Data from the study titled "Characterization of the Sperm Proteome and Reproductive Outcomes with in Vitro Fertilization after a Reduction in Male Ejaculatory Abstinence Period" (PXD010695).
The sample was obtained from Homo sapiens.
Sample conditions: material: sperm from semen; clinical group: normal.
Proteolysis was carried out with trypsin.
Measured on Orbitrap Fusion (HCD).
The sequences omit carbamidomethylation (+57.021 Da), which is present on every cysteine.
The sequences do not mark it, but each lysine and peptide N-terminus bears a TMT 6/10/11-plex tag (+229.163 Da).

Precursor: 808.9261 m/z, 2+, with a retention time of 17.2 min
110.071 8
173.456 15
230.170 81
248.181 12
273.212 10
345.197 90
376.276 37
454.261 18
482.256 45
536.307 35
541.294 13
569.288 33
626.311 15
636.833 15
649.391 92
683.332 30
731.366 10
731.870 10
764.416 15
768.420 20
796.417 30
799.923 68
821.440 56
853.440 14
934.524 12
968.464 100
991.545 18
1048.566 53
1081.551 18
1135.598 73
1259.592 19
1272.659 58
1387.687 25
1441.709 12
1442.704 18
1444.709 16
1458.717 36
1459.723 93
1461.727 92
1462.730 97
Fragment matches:
imm H 110.071
intact tag 230.170
b1 345.197
y1 376.276
a2 454.261
b2 482.256
y2 536.307
a3 541.294
b3 569.288
b4 626.311
y10^2 636.833
y3 649.391
b5 683.332
y4 764.416
a6 768.420
b6 796.417
p-H2O^2 799.923
y5 821.440
b7 853.440
y6 934.524
b8 968.464
y7 991.545
y8 1048.566
b9 1081.551
y9 1135.598
y10 1272.659
Rank 1: DHSGGIGDICK 99%
Mods: only the fixed ones; Intensity explained: 69%; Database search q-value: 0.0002; Protein: Endoribonuclease LACTB2 (LACTB2, Q53H82); Protein positions: 81-91; Taxon: Homo sapiens; Measured neutral mass: 1615.838 Da; Residues whose order the peaks leave open: none